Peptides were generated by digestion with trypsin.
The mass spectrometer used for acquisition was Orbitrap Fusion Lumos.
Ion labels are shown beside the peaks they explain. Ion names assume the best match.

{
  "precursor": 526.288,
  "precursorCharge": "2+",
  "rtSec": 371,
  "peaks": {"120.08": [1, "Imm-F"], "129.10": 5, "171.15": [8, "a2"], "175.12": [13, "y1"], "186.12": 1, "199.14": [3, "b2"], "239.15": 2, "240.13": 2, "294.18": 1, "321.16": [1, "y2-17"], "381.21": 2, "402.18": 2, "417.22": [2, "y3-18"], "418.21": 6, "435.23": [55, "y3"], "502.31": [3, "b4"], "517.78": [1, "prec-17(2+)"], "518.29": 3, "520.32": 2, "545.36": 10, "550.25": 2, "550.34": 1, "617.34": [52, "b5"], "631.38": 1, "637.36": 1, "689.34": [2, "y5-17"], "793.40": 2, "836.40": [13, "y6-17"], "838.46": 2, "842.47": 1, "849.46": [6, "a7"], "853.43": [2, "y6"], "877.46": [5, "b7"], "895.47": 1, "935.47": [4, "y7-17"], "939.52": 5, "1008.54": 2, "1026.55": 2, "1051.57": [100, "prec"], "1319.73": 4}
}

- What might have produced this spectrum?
  VVFRDPYR
Est. probability: 0.98

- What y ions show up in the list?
  y1, y3 and y6.

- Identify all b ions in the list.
  b2, b4, b5 and b7.

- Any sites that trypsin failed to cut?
  1 missed: after R4.

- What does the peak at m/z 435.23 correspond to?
  m/z 435.23 is assigned as y3, that is, the last 3 residues (PYR), charge 1+.